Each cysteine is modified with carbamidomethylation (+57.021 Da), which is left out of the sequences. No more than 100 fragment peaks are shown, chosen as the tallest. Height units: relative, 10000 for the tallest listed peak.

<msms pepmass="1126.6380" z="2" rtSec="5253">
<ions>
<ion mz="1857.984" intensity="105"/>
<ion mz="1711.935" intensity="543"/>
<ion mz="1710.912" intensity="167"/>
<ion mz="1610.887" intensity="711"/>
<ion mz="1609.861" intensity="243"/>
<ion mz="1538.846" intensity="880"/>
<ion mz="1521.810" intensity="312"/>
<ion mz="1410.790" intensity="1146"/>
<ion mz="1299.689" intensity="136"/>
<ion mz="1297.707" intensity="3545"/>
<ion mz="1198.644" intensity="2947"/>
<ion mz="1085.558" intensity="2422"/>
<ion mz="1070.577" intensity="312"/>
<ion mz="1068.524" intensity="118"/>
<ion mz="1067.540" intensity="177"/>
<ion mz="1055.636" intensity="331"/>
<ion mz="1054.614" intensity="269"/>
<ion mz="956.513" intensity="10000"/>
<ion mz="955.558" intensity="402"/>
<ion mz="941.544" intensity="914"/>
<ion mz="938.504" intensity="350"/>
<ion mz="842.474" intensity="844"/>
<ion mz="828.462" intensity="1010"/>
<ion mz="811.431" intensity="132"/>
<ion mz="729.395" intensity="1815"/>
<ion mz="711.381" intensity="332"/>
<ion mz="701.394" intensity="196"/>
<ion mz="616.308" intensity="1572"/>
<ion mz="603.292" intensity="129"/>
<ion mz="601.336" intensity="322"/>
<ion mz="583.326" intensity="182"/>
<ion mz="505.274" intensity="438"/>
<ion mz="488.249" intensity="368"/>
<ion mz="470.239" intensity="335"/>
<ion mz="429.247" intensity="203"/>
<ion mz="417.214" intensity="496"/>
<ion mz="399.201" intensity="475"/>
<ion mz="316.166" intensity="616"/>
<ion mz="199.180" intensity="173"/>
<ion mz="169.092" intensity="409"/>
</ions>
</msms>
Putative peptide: LIPAFTAQIVIEPPASVGTTAR
Confidence: good
PTMs: none; Monoisotopic mass: 2251.2576 Da; Backbone bonds with an ion: 10 of 21; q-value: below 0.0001; Protein's organism: Sordaria macrospora; Precursor neutral mass: 2251.261 Da; Residues whose order the peaks leave open: L1-A4, P13-V17, G18-R22
Ion assignments: 199.180 [a2] | 316.166 [int PAF] | 417.214 [int PAFT] | 429.247 [int IPAF] | 488.249 [y5-NH3] | 505.274 [y5] | 616.308 [int PAFTAQ] | 842.474 [b8] | 938.504 [y10-H2O] | 955.558 [b9] | 956.513 [y10] | 1054.614 [b10] | 1067.540 [y11-H2O] | 1068.524 [y11-NH3] | 1085.558 [y11] | 1198.644 [y12] | 1297.707 [y13] | 1410.790 [y14] | 1521.810 [y15-NH3] | 1538.846 [y15] | 1609.861 [y16] | 1710.912 [y17] | 1857.984 [y18]

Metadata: Organism: Sordaria macrospora. Conditions of this sample: strain: R19027 (wild type); genotype: wild type; genome: PRJNA391581; material: mycelium; time: 7 days; medium: BMM liquid medium; method: trypsin digestion, pH 8. The enzyme used for digestion was trypsin.